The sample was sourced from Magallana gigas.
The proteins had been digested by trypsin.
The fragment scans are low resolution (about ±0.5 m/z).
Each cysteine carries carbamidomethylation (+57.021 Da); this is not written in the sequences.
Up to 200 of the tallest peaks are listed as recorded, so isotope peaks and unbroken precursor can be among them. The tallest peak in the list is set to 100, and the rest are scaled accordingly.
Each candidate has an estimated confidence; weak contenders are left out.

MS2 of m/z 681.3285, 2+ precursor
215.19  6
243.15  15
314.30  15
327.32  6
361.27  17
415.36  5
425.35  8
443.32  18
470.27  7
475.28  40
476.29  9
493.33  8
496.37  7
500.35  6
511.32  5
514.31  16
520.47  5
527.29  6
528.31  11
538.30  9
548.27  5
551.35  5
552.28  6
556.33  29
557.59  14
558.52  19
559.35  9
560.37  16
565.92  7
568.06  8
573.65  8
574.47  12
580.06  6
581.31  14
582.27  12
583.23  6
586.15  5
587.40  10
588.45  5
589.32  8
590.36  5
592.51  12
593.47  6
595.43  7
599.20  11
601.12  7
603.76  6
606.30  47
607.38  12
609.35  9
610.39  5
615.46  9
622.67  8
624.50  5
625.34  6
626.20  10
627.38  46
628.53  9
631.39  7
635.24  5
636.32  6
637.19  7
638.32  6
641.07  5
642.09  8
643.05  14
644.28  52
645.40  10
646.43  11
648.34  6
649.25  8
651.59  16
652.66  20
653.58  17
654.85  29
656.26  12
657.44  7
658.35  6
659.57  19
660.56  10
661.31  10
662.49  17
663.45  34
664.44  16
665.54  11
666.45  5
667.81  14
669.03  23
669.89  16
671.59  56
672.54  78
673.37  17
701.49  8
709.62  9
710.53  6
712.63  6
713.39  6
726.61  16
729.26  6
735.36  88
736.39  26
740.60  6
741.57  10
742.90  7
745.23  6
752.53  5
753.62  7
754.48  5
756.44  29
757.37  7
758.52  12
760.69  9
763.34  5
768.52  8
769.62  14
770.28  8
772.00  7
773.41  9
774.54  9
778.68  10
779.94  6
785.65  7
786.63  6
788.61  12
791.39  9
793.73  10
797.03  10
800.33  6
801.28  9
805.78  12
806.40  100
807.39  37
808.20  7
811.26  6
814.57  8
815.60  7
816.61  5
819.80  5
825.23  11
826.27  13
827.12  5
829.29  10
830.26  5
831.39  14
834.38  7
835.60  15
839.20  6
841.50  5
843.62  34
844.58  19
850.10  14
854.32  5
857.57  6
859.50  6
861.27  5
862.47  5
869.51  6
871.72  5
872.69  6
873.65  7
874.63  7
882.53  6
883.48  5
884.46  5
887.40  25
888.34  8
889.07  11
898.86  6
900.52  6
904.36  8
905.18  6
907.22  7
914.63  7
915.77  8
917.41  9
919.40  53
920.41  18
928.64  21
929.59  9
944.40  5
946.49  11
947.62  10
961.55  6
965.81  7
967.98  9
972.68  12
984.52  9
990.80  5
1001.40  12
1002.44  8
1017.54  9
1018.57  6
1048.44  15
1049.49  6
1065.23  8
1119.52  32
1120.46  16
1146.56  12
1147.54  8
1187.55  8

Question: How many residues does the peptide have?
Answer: 11 residues long.

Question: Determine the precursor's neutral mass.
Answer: Subtract 1.00728 from the m/z and multiply the result by 2: 1360.642 Da.

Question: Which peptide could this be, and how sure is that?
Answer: LEAELAEMNWR (prob. 0.99)

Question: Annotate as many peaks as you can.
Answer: 215.19 [a2], 243.15 [b2], 314.30 [b3], 361.27 [y2], 443.32 [b4], 475.28 [y3], 476.29 [y3 isotope], 538.30 [b5-H2O], 556.33 [b5], 589.32 [y4-NH3], 606.30 [y4], 607.38 [y4 isotope], 609.35 [b6-H2O], 627.38 [b6], 628.53 [b6 isotope], 672.54 [prec-H2O 2+], 735.36 [y5], 736.39 [y5 isotope], 756.44 [b7], 757.37 [b7 isotope], 806.40 [y6], 807.39 [y6 isotope], 869.51 [b8-H2O], 887.40 [b8], 888.34 [b8 isotope], 919.40 [y7], 920.41 [y7 isotope], 1001.40 [b9], 1002.44 [b9 isotope], 1048.44 [y8], 1049.49 [y8 isotope], 1119.52 [y9], 1120.46 [y9 isotope], 1187.55 [b10]

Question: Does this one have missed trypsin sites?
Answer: No site was missed.

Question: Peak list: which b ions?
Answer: b2, b3, b4, b5, b6, b7, b8, b9 and b10.